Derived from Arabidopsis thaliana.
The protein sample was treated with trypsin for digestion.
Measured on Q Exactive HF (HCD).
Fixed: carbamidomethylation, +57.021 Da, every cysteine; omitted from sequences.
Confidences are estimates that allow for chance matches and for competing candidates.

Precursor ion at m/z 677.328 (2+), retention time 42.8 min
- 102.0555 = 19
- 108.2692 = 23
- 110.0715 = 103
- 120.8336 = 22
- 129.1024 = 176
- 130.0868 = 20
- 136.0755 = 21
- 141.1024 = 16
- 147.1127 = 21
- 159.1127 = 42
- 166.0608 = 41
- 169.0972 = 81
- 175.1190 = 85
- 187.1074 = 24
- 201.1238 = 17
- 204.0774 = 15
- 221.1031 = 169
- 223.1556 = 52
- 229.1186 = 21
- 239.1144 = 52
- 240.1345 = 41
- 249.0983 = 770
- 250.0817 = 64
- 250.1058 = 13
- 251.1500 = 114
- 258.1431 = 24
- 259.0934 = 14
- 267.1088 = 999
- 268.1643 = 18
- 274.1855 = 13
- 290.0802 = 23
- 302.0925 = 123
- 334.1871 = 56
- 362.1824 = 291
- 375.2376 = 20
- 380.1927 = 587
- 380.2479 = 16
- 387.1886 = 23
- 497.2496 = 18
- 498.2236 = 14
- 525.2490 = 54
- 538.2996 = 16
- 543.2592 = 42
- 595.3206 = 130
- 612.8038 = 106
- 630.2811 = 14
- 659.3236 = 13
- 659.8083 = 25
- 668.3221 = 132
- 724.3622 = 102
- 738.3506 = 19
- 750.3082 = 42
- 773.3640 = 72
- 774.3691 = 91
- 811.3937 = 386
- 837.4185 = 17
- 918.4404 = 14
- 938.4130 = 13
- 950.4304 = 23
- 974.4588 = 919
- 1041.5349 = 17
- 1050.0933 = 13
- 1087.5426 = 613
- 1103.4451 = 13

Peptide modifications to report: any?
Modifications to report: none.

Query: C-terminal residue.
R, arginine.

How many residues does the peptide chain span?
11 residues.

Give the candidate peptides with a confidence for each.
EHIYSEGYTVR
Confidence in the match: firm, 99%
Next best: none

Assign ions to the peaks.
102.0555: a1
110.0715: imm H
136.0755: imm Y
175.1190: y1
201.1238: internal TV
223.1556: internal HI-CO
239.1144: a2
249.0983: b2-H2O
251.1500: internal HI
267.1088: b2
274.1855: y2
362.1824: b3-H2O
375.2376: y3
380.1927: b3
525.2490: b4-H2O
538.2996: y4
543.2592: b4
595.3206: y5
612.8038: y10++
668.3221: prec-H2O++
724.3622: y6
811.3937: y7
974.4588: y8
1087.5426: y9